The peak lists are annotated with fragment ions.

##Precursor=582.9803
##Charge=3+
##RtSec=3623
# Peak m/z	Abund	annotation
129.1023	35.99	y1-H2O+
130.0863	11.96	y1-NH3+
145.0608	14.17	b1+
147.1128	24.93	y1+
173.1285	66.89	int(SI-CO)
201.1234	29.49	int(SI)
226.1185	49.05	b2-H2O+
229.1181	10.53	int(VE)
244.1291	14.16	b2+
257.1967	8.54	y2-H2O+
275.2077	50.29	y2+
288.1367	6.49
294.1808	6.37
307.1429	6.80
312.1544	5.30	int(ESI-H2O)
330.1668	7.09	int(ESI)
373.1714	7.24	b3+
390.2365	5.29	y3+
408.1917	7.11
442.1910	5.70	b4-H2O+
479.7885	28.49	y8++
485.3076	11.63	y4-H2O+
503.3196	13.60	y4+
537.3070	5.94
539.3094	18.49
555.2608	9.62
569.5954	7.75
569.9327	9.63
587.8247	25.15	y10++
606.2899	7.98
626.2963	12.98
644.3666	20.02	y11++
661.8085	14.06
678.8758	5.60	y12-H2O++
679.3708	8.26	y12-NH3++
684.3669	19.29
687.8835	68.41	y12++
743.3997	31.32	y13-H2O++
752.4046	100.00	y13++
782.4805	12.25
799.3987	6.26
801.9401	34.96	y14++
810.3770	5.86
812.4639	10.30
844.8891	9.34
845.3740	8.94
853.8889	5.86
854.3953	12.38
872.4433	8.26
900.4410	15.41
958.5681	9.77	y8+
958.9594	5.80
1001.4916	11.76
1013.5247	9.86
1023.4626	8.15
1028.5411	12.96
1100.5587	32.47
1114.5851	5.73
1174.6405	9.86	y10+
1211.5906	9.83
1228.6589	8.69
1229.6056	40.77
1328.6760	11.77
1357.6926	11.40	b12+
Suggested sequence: (carb)-TVESITDIRADIDKK
Match confidence: very strong, 99%
Formula: C73H127N21O28 | Precursor error: +1.8 ppm | From protein: Lysosome-associated membrane glycoprotein 1 (LAMP1, P11279) | Position in protein: 138-152 | Neutral mass: 1745.919 Da | Order not fixed by the main ion series: T6-D7, I8-D11

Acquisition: In terms of species, the sample is from Homo sapiens. Recorded for this sample: strain: U2OS; treatment: hydroxyurea; time: 24 h; extract: His10-SUMO-2 conjugate purification (denaturing). The protease used was trypsin. The peptide ions were fragmented by HCD.